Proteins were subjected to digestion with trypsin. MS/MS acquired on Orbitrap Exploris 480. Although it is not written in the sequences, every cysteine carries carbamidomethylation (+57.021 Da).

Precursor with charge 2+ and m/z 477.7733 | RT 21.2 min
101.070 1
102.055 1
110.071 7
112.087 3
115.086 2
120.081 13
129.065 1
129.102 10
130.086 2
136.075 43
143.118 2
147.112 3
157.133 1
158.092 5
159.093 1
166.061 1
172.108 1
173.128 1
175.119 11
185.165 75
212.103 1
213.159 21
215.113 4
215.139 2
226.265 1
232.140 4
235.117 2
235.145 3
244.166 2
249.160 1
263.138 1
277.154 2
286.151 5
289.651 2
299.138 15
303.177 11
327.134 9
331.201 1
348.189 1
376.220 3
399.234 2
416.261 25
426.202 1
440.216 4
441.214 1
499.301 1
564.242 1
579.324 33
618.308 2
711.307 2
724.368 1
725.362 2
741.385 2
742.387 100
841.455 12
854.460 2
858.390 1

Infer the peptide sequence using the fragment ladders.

The precursor at m/z 477.7733, charge 2+, has a neutral mass of 953.532 Da.

y series, read from the C-terminus, beginning at water plus a proton (19.018):
y1 175.119: +156.101 = R
y2 232.140: +57.021 = G
y3 303.177: +71.037 = A
y4 416.261: +113.084 = L/I
y5 579.324: +163.063 = Y
y6 742.387: +163.063 = Y
y7 841.455: +99.068 = V
MH+ minus the last y ion: 113.08 = L/I

b series | from N-terminus | start H+ (1.007):
b2 213.159: +212.152 = a gap that fits L/I + V (order open)
b3 376.220: +163.061 = Y

The assignment is LVYYLAGR, and calculation gives its mass as 953.533 Da. The masses do not tell L from I, so that choice is not read from the ladders.

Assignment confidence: almost certain, 99%
Annotation:
  175.12 y1 +R
  232.14 y2 +G
  303.18 y3 +A
  416.26 y4 +L
  579.32 y5 +Y
  742.39 y6 +Y
  841.46 y7 +V
  213.16 b2 +LV
  376.22 b3 +Y
  158.09 y1-NH3
  215.11 y2-NH3
  286.15 y3-NH3
  399.23 y4-NH3
  725.36 y6-NH3
  185.17 a2
  101.07 int AG-CO
  129.07 int AG
  235.15 int VY-CO
  249.16 int YL-CO
  263.14 int VY
  277.15 int YL
  299.14 int YY-CO
  327.13 int YY
  348.19 int YLA
  426.20 int VYY
  440.22 int YYL
  112.09 immonium R-NH3
  136.08 immonium Y